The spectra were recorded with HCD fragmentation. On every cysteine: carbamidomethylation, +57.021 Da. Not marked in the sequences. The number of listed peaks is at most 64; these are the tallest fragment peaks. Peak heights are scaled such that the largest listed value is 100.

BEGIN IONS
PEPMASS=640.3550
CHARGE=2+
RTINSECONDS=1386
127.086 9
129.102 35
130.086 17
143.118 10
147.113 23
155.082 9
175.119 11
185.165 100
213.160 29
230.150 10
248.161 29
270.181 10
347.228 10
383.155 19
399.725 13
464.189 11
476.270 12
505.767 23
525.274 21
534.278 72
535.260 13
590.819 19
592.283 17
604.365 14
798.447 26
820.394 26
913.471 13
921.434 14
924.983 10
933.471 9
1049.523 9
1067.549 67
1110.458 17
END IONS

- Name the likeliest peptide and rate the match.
  VIGPDGHKEVTK
Conf.: firm

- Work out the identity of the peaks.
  [(147.113, "y1"), (248.161, "y2"), (347.228, "y3"), (476.270, "y4"), (604.365, "y5"), (798.447, "y7"), (399.725, "y7^2+"), (913.471, "y8"), (505.767, "y9^2+"), (1067.549, "y10"), (534.278, "y10^2+"), (590.819, "y11^2+"), (213.160, "b2"), (270.181, "b3"), (933.471, "b9"), (129.102, "y1-18"), (130.086, "y1-17"), (230.150, "y2-18"), (525.274, "y10-18^2+"), (185.165, "a2"), (127.086, "GP-28 internal"), (155.082, "GP internal"), (535.260, "PDGHK internal")]

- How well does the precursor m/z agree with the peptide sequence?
  Compared with the calculated m/z (640.3539), the error amounts to +1.8 ppm.

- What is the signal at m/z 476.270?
  That peak, m/z 476.270, is y4: the last 4 residues (EVTK), charge 1+.